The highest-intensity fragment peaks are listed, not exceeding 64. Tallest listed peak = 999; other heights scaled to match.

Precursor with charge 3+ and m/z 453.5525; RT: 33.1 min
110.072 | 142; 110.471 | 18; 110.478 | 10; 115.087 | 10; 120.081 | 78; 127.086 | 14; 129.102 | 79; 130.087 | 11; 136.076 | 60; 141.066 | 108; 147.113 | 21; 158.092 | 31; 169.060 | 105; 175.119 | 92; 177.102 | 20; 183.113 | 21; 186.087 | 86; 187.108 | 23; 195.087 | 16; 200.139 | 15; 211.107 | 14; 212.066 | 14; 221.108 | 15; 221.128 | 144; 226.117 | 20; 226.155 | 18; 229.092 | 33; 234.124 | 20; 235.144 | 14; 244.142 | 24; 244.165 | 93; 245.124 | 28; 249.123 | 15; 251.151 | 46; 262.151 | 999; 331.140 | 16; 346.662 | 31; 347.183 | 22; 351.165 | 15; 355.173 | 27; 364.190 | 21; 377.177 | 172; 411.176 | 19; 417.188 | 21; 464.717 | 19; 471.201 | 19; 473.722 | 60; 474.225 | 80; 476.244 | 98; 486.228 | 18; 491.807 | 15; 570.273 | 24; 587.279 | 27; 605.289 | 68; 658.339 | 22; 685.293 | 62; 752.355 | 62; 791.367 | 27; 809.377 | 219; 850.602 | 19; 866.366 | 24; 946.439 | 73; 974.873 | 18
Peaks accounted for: 110.07 -> Imm-H, 120.08 -> Imm-F, 158.09 -> a2+, 169.06 -> b2-NH3+, 175.12 -> y1+, 186.09 -> b2+, 195.09 -> HG internal, 229.09 -> NN internal, 244.14 -> y2-H2O+, 245.12 -> y2-NH3+, 251.15 -> LH internal, 262.15 -> y2+, 377.18 -> y3+, 464.72 -> y8-H2O++, 471.20 -> HGFE internal, 473.72 -> y8++, 476.24 -> y4+, 587.28 -> y10++, 605.29 -> y5+, 752.36 -> y6+, 791.37 -> y7-H2O+, 809.38 -> y7+, 946.44 -> y8+
Interpretation: ANNLHGFEVDSR (0.99)
Elemental formula: C57H87N19O20
Calculated mass: 1357.6375 Da
Share of listed intensity explained: 67%
Bonds covered: 9 of 11
From protein: DNA-directed RNA polymerases I, II, and III subunit RPABC3 (POLR2H, P52434)
Residues the ladder does not order: A1-N2, N3-L4

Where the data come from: The sample is from Homo sapiens. Acquired with HCD fragmentation.